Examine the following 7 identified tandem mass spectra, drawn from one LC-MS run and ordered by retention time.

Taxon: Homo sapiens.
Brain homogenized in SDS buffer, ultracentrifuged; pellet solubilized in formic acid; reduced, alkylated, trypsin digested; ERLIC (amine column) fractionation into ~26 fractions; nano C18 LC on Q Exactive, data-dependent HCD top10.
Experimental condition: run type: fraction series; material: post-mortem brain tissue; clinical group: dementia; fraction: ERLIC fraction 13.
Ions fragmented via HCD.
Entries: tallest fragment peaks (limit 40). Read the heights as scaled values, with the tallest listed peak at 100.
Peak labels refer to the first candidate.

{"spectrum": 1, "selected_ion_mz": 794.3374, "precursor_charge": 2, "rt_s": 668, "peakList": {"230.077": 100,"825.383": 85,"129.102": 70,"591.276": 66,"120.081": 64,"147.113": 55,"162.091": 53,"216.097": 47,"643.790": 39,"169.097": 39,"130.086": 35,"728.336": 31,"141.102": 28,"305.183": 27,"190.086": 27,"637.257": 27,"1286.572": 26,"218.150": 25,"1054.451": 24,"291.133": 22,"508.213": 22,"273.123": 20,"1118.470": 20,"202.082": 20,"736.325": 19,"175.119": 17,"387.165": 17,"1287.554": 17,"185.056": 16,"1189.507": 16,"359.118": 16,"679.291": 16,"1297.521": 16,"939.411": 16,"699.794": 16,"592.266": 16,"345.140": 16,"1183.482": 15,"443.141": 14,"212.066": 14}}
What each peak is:
| m/z | ion |
|---|---|
| 147.113 | y(1) +K |
| 218.150 | y(2) +A |
| 305.183 | y(3) +S |
| 591.276 | y(6) +GND |
| 728.336 | y(7) +H |
| 825.383 | y(8) +P |
| 939.411 | y(9) +N |
| 1054.451 | y(10) +D |
| 1183.482 | y(11) +E |
| 1297.521 | y(12) +N |
| 699.794 | y(13)++ +T |
| 190.086 | b(1) +(ac)-F |
| 291.133 | b(2) +T |
| 129.102 | y(1)-H2O |
| 130.086 | y(1)-NH3 |
| 273.123 | b(2)-H2O |
| 387.165 | b(3)-H2O |
| 162.091 | a(1) |
| 202.082 | internal DN-CO |
| 216.097 | internal TN |
| 230.077 | internal DN |
| 345.140 | internal TNE |
| 359.118 | internal NED |
| 120.081 | F immonium |
Top candidate: (ac)-FTNEDNPHGNDSAK
Confidence in the match: firm, 99%
Not ruled out: none in contention
Modifications: acetylation on the N-terminus | Share of listed intensity explained: 72% | Backbone bonds with an ion: 11 of 13

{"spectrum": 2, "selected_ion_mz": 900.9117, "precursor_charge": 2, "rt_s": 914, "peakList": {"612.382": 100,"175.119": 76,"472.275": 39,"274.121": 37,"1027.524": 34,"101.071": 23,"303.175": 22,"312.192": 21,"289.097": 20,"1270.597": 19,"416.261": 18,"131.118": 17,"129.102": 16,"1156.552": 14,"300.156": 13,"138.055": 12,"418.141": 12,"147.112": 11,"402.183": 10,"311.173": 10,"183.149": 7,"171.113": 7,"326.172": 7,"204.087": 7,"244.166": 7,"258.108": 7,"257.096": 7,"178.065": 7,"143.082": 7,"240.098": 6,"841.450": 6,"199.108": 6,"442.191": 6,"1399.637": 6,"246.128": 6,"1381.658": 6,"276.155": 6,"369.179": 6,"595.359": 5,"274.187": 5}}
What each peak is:
| m/z | ion |
|---|---|
| 175.119 | y(1) +R |
| 303.175 | y(2) +Q |
| 416.261 | y(3) +L |
| 612.382 | y(5) +PV |
| 841.450 | y(7) +ND |
| 1027.524 | y(9) +GE |
| 1156.552 | y(10) +E |
| 1270.597 | y(11) +N |
| 1399.637 | y(12) +E |
| 274.121 | b(2) +IC(cam) |
| 402.183 | b(3) +Q |
| 595.359 | y(5)-NH3 |
| 246.128 | a(2) |
| 240.098 | internal QE-H2O |
| 258.108 | internal QE |
| 289.097 | internal C(cam)Q |
| 418.141 | internal C(cam)QE |
| 101.071 | Q immonium |
Top candidate: IC(cam)QENEGENDPVLQR
Confidence in the match: firm, 99%
Not ruled out: none in contention
Modifications: carbamidomethylation on C2 | Share of listed intensity explained: 65% | Backbone bonds with an ion: 10 of 14

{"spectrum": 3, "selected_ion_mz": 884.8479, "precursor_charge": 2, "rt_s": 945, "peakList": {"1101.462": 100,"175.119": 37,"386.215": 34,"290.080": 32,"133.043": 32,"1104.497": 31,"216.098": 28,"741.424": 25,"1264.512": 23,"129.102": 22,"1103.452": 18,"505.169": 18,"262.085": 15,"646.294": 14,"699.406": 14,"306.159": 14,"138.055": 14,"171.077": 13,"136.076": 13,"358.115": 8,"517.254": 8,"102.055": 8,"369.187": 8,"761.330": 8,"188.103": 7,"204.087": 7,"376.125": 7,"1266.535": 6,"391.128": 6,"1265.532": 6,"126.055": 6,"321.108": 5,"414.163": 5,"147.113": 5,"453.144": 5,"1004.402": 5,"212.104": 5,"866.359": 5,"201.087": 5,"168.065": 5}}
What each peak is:
| m/z | ion |
|---|---|
| 175.119 | y(1) +R |
| 386.215 | y(3) +PN |
| 517.254 | y(4) +M |
| 646.294 | y(5) +E |
| 761.330 | y(6) +D |
| 1004.402 | y(8) +NE |
| 1101.462 | y(9) +P |
| 1264.512 | y(10) +Y |
| 216.098 | b(2) +NT |
| 376.125 | b(3) +C(cam) |
| 505.169 | b(4) +E |
| 369.187 | y(3)-NH3 |
| 358.115 | b(3)-H2O |
| 188.103 | a(2) |
| 212.104 | internal PN |
| 262.085 | internal TC(cam) |
| 290.080 | internal C(cam)E |
| 391.128 | internal TC(cam)E |
| 453.144 | internal C(cam)EY |
| 102.055 | E immonium |
| 133.043 | C(cam) immonium |
| 136.076 | Y immonium |
Top candidate: NTC(cam)EYPNEDEMPNR
Confidence in the match: firm, 99%
Not ruled out: none in contention
Modifications: carbamidomethylation on C3 | Share of listed intensity explained: 67% | Backbone bonds with an ion: 10 of 13

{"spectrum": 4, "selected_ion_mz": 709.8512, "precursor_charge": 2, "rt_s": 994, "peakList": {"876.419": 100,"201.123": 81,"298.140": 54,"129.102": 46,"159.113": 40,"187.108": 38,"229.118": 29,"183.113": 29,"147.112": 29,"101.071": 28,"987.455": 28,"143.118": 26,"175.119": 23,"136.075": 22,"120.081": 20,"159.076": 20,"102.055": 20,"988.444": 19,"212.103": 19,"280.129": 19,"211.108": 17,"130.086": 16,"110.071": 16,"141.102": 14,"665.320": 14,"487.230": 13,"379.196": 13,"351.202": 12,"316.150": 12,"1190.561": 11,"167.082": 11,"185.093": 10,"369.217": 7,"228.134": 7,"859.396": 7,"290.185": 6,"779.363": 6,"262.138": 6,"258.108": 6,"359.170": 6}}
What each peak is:
| m/z | ion |
|---|---|
| 147.112 | y(1) +K |
| 262.138 | y(2) +D |
| 665.320 | y(5) +FQQ |
| 779.363 | y(6) +N |
| 876.419 | y(7) +P |
| 1190.561 | y(10) +SVQ |
| 229.118 | b(2) +Q(deam)V |
| 316.150 | b(3) +S |
| 129.102 | y(1)-H2O |
| 130.086 | y(1)-NH3 |
| 859.396 | y(7)-NH3 |
| 987.455 | y(8)-NH3 |
| 211.108 | b(2)-H2O |
| 298.140 | b(3)-H2O |
| 102.055 | a(1) |
| 201.123 | a(2) |
| 159.113 | internal VS-CO |
| 187.108 | internal VS |
| 212.103 | internal PN |
| 228.134 | internal VQ |
| 359.170 | internal PNF |
| 487.230 | internal QPNF |
| 101.071 | Q immonium |
| 120.081 | F immonium |
Top candidate: Q(deam)VSVQPNFQQDK
Confidence in the match: firm, 99%
Not ruled out: none in contention
Modifications: deamidation on Q1 | Share of listed intensity explained: 72% | Backbone bonds with an ion: 7 of 11

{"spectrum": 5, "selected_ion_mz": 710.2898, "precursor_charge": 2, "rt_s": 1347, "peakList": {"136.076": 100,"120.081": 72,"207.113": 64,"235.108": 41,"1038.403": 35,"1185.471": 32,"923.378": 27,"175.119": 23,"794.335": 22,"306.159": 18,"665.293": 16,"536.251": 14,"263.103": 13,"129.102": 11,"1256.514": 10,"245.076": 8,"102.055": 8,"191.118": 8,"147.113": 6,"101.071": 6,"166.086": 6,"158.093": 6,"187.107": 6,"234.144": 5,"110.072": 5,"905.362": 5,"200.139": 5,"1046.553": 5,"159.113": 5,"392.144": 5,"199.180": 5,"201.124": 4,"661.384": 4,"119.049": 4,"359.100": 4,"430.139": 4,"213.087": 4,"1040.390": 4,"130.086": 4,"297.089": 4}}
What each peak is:
| m/z | ion |
|---|---|
| 175.119 | y(1) +R |
| 306.159 | y(2) +M |
| 536.251 | y(4) +TE |
| 665.293 | y(5) +E |
| 794.335 | y(6) +E |
| 923.378 | y(7) +E |
| 1038.403 | y(8) +D |
| 1185.471 | y(9) +F |
| 1256.514 | y(10) +A |
| 235.108 | b(2) +YA |
| 158.093 | y(1)-NH3 |
| 905.362 | y(7)-H2O |
| 207.113 | a(2) |
| 245.076 | internal DE |
| 263.103 | internal FD |
| 392.144 | internal FDE |
| 102.055 | E immonium |
| 120.081 | F immonium |
| 136.076 | Y immonium |
Top candidate: YAFDEEETEMR
Confidence in the match: firm, 99%
Not ruled out: none in contention
Modifications: none | Share of listed intensity explained: 83% | Backbone bonds with an ion: 9 of 10

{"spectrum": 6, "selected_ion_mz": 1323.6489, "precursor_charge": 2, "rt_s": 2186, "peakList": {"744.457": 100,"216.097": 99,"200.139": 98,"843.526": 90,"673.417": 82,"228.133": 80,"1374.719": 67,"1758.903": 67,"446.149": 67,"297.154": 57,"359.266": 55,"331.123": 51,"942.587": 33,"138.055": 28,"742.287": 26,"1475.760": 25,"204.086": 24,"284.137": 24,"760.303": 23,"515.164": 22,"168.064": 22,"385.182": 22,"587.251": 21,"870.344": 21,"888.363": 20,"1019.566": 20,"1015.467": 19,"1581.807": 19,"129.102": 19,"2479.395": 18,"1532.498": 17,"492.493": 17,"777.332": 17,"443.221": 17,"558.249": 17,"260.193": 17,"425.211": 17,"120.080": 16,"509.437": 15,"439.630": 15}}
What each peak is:
| m/z | ion |
|---|---|
| 260.193 | y(2) +LK |
| 359.266 | y(3) +V |
| 673.417 | y(7) |
| 744.457 | y(8) +A |
| 843.526 | y(9) +V |
| 942.587 | y(10) +V |
| 1374.719 | y(14) |
| 1475.760 | y(15) +T |
| 1758.903 | y(17) +PW |
| 228.133 | b(2) +NL |
| 443.221 | b(4) +SQ |
| 558.249 | b(5) +D |
| 760.303 | b(7) +DS |
| 888.363 | b(8) +Q |
| 129.102 | y(1)-H2O |
| 297.154 | b(3)-H2O |
| 425.211 | b(4)-H2O |
| 742.287 | b(7)-H2O |
| 870.344 | b(8)-H2O |
| 200.139 | a(2) |
| 216.097 | internal SQ |
| 284.137 | internal PW |
| 331.123 | internal SQD |
| 385.182 | internal PWT |
| 446.149 | internal SQDD |
Top candidate: NLSQDDSQPWTSDETVVAGGTVVLK
Confidence in the match: good, 90%
Not ruled out: none in contention
Modifications: none | Share of listed intensity explained: 80% | Backbone bonds with an ion: 13 of 24

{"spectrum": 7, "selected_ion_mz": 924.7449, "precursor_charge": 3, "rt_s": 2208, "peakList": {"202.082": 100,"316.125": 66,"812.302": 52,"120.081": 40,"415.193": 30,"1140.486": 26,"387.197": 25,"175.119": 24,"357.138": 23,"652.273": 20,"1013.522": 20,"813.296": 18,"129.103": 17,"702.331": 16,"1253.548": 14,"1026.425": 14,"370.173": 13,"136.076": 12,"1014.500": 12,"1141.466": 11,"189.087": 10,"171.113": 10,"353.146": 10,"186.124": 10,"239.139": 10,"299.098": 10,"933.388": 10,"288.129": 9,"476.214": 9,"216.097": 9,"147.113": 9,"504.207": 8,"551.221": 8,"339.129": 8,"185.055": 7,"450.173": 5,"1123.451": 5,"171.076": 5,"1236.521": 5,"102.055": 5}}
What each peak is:
| m/z | ion |
|---|---|
| 175.119 | y(1) +R |
| 450.173 | y(3) +C(cam)D |
| 551.221 | y(4) +T |
| 652.273 | y(5) +T |
| 812.302 | y(6) +C(cam) |
| 1026.425 | y(8) +TI |
| 1140.486 | y(9) +N |
| 1253.548 | y(10) +L |
| 202.082 | b(2) +SN |
| 316.125 | b(3) +N |
| 415.193 | b(4) +V |
| 1123.451 | y(9)-NH3 |
| 1236.521 | y(10)-NH3 |
| 185.055 | b(2)-NH3 |
| 299.098 | b(3)-NH3 |
| 288.129 | a(3) |
| 387.197 | a(4) |
| 216.097 | internal NT |
| 357.138 | internal PGSD |
| 476.214 | internal TIC(cam)T |
| 504.207 | internal PGSDF |
| 120.081 | F immonium |
Top candidate: SNNVPGSDFSVGADTALNTIC(cam)TTC(cam)DR
Confidence in the match: good, 90%
Not ruled out: none in contention
Modifications: carbamidomethylation on C21 and carbamidomethylation on C24 | Share of listed intensity explained: 71% | Backbone bonds with an ion: 11 of 25